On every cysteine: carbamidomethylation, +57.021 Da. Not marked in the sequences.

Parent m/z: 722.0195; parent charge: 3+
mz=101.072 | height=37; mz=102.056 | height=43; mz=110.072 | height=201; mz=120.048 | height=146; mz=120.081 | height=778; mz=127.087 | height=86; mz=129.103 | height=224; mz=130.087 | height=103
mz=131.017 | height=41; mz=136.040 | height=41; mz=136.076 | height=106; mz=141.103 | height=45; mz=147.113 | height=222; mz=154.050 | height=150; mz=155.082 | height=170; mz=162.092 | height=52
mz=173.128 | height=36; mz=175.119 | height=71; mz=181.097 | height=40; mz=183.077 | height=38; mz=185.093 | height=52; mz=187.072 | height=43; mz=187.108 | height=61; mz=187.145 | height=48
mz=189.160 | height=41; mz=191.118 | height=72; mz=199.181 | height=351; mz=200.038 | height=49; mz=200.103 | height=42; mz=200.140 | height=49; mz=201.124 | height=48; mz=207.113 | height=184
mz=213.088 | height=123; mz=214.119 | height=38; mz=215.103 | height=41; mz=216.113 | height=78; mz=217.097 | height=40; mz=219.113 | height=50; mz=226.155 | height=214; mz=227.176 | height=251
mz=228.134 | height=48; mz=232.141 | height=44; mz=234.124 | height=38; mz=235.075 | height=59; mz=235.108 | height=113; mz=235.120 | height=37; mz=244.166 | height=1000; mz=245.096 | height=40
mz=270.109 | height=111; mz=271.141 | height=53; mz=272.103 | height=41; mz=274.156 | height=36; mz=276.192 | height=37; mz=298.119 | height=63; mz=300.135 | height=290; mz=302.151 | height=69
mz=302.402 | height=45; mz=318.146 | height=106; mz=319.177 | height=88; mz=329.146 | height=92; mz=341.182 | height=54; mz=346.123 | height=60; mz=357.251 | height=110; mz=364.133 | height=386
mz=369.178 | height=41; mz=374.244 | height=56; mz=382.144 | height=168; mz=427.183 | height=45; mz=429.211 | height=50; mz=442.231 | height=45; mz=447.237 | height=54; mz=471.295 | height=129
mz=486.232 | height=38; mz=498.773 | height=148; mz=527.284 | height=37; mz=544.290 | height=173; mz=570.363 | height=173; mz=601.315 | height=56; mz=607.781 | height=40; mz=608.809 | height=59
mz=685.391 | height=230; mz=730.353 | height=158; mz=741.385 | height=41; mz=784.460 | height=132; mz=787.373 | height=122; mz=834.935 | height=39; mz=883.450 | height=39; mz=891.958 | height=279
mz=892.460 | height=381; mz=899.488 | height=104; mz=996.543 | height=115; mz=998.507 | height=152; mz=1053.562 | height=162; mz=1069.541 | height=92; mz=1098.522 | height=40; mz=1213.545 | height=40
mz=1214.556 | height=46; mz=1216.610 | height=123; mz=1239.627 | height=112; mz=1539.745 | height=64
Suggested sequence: FSM[Oxidation]PGFK[GG]GEGPDVDVNLPK
Estimated confidence: 0.99
Elemental formula: C96H146N24O31S
Mass error: +2.8 ppm
Bond coverage: 14 of 18
Protein's organism: Homo sapiens
Labelled peaks: 102.056 (imm(E)) | 120.081 (imm(F)) | 127.087 (internal PG-CO) | 129.103 (y1-H2O+) | 130.087 (y1-NH3+) | 147.113 (y1+) | 155.082 (internal PG) | 185.093 (internal PD-CO) | 187.072 (internal GE) | 187.108 (internal DV-CO) | 200.140 (internal NL-CO) | 207.113 (a2+) | 213.088 (internal PD) | 214.119 (internal VN) | 215.103 (internal DV) | 217.097 (b2-H2O+) | 226.155 (y2-H2O+) | 228.134 (internal NL) | 235.075 (internal SM[Oxidation]) | 235.108 (b2+) | 244.166 (y2+) | 245.096 (internal M[Oxidation]P) | 270.109 (internal GPD) | 302.151 (internal PGF) | 318.146 (b3-CH4SO+) | 329.146 (internal DVN) | 357.251 (y3+) | 364.133 (b3-H2O+) | 369.178 (internal GPDV) | 382.144 (b3+) | 427.183 (internal PDVD) | 429.211 (internal K[GG]GE) | 442.231 (internal DVNL) | 447.237 (internal GFK[GG]) | 471.295 (y4+) | 486.232 (internal K[GG]GEG) | 498.773 (y9++) | 527.284 (y10++) | 544.290 (internal PGFK[GG]) | 570.363 (y5+) | 601.315 (internal PGFK[GG]G) | 685.391 (y6+) | 730.353 (internal PGFK[GG]GE) | 741.385 (y13++) | 784.460 (y7+) | 883.450 (y16-NH3++) | 891.958 (y16++) | 892.460 (y16++ 13C) | 899.488 (y8+) | 996.543 (y9+) | 1053.562 (y10+) | 1239.627 (y12+)

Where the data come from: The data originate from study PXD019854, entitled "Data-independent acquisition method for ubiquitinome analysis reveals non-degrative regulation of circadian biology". Species sampled: Homo sapiens. Conditions of this sample: strain: U2OS; material: cells; treatment: MG132 (proteasome inhibitor); dose: 10 µM; time: 4 h; medium: DMEM with 10% fetal bovine serum; extract: diGly (K-ε-GG) antibody enrichment; fraction: pool P1. Digestion enzyme: trypsin. Precursors were fragmented using HCD; instrument: Q Exactive.